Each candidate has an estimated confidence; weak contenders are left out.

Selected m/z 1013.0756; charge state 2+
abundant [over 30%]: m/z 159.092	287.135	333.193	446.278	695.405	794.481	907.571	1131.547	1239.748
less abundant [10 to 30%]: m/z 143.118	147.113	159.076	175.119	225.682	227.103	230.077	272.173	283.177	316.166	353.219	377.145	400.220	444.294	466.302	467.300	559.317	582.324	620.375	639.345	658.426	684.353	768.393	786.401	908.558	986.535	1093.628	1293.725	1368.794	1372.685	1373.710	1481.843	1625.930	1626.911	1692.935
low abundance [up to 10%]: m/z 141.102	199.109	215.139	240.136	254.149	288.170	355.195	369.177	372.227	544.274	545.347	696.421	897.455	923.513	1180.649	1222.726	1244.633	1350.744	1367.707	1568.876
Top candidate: TGQIGSLEPGKLADLVLWK, 99%
Chemical formula: C93H153N23O27
Precursor mass error: +3.0 ppm
Backbone bonds with an ion: 11 of 18
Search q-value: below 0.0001
Precursor neutral mass: 2024.137 Da
Order taken from the database: T1-G2, G5-S6, P9-D14
Assignments: y1 at 147.113, y2 at 333.193, y3 at 446.278, y4 at 545.347, y5 at 658.426, y11 at 1239.748, y11^2+ at 620.375, y12 at 1368.794, y15 at 1625.930, b2 at 159.076, b3 at 287.135, b4 at 400.220, b6 at 544.274, b8 at 786.401, b14 at 1367.707, y2-17 at 316.166, y11-17 at 1222.726, b7-18 at 639.345, b8-18 at 768.393, b12-18^2+ at 582.324, a4 at 372.227, int EP-28 at 199.109, int EP at 227.103, int PGK at 283.177, int PGKLA at 467.300, W immonium at 159.092

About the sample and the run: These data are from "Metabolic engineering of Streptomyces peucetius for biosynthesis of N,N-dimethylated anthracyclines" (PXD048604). Sample: Streptomyces peucetius subsp. caesius. The proteins had been digested by trypsin. Instrument: Q Exactive HF, HCD.